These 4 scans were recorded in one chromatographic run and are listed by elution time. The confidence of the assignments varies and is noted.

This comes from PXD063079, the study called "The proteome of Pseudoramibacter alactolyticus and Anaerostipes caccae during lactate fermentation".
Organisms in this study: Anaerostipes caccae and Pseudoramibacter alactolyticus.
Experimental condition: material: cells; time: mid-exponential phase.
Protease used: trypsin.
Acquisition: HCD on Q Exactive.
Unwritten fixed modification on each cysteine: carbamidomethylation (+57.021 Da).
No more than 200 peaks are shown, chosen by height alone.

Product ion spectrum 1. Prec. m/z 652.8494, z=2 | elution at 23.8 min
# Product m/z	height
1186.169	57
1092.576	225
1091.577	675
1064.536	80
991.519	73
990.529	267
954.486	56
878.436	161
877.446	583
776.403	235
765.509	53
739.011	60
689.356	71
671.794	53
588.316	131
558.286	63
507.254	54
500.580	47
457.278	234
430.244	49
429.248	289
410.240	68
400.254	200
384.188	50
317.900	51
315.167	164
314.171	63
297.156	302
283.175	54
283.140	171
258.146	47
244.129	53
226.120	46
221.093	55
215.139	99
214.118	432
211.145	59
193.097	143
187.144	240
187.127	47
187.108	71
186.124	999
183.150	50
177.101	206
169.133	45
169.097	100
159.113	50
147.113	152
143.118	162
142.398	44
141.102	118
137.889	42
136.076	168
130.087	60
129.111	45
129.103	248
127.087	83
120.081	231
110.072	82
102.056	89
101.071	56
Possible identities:
#1 NVTITSTMGPGVK (prob. 99%)
Modified residues: none
Annotated peaks: y1 = 147.11, y4 = 400.25, y5 = 457.28, y6 = 588.32, y8 = 776.40, y9 = 877.45, y10 = 990.53, y11 = 1091.58, b2 = 214.12, b3 = 315.17, y1-H2O = 129.10, y1-NH3 = 130.09, b3-H2O = 297.16, b4-H2O = 410.24, a2 = 186.12, int(TI-CO) = 187.14, int(TI) = 215.14, a2 iso1 = 187.13, y11 iso1 = 1092.58

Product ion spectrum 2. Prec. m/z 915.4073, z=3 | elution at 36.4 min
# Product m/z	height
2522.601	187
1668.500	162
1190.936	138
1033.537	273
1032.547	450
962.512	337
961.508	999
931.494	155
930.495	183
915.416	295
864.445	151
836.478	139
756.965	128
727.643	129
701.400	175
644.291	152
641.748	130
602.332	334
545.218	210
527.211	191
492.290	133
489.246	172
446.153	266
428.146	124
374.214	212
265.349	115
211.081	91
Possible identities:
#1 SGDADVVVAGGCENM[Oxidation]SM[Oxidation]APYVLDQAR (prob. 90%)
Modified residues: oxidation on M15 and oxidation on M17
Annotated peaks: y3 = 374.21, y4 = 489.25, y5 = 602.33, y6 = 701.40, y7 = 864.45, y8 = 961.51, y9 = 1032.55, b5 = 446.15, b6 = 545.22, b7 = 644.29, b5-H2O = 428.15, b6-H2O = 527.21, y8 iso1 = 962.51

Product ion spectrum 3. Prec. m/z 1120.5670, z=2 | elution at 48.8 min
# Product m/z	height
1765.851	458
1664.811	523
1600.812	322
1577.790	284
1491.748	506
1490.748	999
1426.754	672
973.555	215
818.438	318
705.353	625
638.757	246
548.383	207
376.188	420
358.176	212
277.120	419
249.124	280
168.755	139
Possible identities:
#1 EFVVTSSPSM[Oxidation]DILISSNLER (prob. 90%)
Modified residues: oxidation on M10
Annotated peaks: y6 = 705.35, y7 = 818.44, y13 = 1490.75, y14 = 1577.79, y15 = 1664.81, y16 = 1765.85, b2 = 277.12, b3 = 376.19, y13-CH4SO = 1426.75, y15-CH4SO = 1600.81, b3-H2O = 358.18, a2 = 249.12, y13 iso1 = 1491.75

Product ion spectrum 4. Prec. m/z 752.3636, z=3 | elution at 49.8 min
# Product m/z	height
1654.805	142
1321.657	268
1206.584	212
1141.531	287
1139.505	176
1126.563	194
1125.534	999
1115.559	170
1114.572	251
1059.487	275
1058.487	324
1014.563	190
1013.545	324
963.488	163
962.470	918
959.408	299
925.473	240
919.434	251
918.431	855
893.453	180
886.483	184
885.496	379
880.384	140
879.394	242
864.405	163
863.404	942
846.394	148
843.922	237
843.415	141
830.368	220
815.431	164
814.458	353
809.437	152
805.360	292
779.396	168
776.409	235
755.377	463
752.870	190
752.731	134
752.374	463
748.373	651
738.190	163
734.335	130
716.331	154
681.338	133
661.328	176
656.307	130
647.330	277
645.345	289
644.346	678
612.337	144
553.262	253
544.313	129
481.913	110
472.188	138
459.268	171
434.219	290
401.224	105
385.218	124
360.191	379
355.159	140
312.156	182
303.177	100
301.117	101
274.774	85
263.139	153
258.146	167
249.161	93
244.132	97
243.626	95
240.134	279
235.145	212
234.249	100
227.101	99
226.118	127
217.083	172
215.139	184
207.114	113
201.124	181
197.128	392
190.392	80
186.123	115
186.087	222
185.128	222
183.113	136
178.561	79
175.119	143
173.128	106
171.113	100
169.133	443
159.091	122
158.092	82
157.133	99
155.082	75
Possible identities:
#1 IAVCDPVYP[Oxidation]VYVDTNVMAGR (prob. 55%)
#2 IAVCDP[Oxidation]VYPVYVDTNVMAGR (prob. 35%)
Annotated peaks (top candidate): y1 = 175.12, y3 = 303.18, y4 = 434.22, y6 = 647.33, y7 = 748.37, y8 = 863.40, y9 = 962.47, y10 = 1125.53, b2 = 185.13, b6 = 656.31, b7 = 755.38, b8 = 918.43, y1-NH3 = 158.09, y11-H2O = 1206.58, a2 = 157.13, int(DPV) = 312.16, int(PVY) = 360.19, int(VCDP) = 472.19, y8 iso1 = 864.41, b8 iso1 = 919.43